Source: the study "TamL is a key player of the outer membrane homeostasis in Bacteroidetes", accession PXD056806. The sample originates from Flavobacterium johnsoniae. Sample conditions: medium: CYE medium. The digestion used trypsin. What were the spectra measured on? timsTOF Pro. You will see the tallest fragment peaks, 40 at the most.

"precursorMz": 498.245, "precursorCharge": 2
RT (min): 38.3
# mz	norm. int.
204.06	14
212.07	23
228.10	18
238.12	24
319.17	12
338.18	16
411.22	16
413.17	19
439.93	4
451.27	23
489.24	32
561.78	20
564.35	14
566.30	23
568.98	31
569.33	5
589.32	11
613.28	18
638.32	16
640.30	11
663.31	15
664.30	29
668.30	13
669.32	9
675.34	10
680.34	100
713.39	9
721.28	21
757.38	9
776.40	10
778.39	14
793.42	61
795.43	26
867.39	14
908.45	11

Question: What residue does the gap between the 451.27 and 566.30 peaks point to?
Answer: That is a gap of 115.03, so it matches aspartate (D) (residue mass 115.03).

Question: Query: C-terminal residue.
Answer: Arginine (R)

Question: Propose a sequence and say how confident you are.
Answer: SDLNDLYR (99%)

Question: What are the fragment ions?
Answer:
y2: 338.18
b4-NH3: 413.17
y3: 451.27
p-H2O++: 489.24
y4: 566.30
b6-H2O: 640.30
y5-NH3: 663.31
y5: 680.34
y6-NH3: 776.40
y6: 793.42
y7: 908.45

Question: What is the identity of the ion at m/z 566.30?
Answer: m/z 566.30 is assigned as y4, that is, the last 4 residues (DLYR), charge 1+.

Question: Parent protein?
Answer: DNA-directed RNA polymerase subunit beta' (rpoC, A5FIJ4), residues 284 to 291.